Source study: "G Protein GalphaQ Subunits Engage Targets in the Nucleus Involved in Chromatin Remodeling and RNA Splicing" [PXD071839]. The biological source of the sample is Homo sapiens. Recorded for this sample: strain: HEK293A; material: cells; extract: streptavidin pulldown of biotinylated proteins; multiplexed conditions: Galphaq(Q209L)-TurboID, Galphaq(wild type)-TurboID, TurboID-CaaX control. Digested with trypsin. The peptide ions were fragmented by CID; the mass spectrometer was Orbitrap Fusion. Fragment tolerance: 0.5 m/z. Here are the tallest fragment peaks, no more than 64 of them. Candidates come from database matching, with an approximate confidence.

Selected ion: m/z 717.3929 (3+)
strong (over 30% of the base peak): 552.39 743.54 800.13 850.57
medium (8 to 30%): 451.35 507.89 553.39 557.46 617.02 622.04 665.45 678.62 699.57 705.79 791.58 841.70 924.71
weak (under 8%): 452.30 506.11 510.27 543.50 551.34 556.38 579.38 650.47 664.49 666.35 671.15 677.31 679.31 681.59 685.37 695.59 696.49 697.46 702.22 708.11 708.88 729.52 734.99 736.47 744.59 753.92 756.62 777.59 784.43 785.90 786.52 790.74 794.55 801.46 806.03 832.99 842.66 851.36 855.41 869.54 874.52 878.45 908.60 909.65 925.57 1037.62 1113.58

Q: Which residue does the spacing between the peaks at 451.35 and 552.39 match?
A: Delta = 101.04; match: threonine (T) (residue mass 101.05).

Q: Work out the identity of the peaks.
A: 451.35 y1, 552.39 y2, 665.45 y3, 794.55 y4, 908.60 y5, 1037.62 y6, 507.89 b6^2, 1113.58 b7, 557.46 b7^2, 622.04 b8^2, 678.62 b9^2, 743.54 b10^2, 800.13 b11^2, 850.57 b12^2, 841.70 b12-18^2, 452.30 y1+i, 553.39 y2+i, 666.35 y3+i, 909.65 y5+i

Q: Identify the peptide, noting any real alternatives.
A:
  (+304.21)-HSDLQEVENEITK(+304.21) [99%]

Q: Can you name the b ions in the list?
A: b6, b7, b8, b9, b10, b11 and b12.

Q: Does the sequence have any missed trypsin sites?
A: Missed sites: 0.